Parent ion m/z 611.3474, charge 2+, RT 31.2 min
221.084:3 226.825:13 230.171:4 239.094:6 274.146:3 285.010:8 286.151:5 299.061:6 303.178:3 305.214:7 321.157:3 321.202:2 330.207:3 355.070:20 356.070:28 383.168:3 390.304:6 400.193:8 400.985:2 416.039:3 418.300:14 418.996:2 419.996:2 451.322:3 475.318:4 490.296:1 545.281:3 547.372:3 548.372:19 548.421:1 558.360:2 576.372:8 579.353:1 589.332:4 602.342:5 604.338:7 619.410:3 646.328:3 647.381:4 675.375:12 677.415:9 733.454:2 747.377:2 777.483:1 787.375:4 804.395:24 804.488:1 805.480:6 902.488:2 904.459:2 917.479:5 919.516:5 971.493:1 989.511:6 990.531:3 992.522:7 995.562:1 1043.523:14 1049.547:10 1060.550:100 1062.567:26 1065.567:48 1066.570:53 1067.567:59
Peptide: (tmtpro)-IGTTQNQR, 0.99
PTMs: a TMTpro tag on the N-terminus
Molecular formula: C44[13C]7H89N15[15N]2O17
Theoretical neutral mass: 1220.6798 Da
Explained intensity: 22%
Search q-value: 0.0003
Protein match: RNA polymerase sigma factor (rp32, Q6MI57)
Measured neutral mass: 1220.680 Da
Residues the ladder does not order: Q7-R8
Assignments: y7 = 804.395; a3 = 548.372; b1 = 418.300; b4 = 677.415; y3-17 = 400.193; b3 = 576.372; tag ion = 305.214; a1 = 390.304; b5 = 805.480; parent-18(2+) = 602.342; y2-17 = 286.151; b6 = 919.516; b2 = 475.318; y7-17 = 787.375; y5 = 646.328; y2 = 303.178; y4 = 545.281; y6 = 747.377; b3-18 = 558.360; b6-17 = 902.488; a5 = 777.483

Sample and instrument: The sample originates from Bdellovibrio bacteriovorus HD100. Recorded for this sample: strain: HD100 and K-12 MG1655; material: cell pellet; genotype: wild type; medium: Ca/HEPES buffer. The proteins had been digested by trypsin. The instrument in this experiment was Orbitrap Fusion Lumos.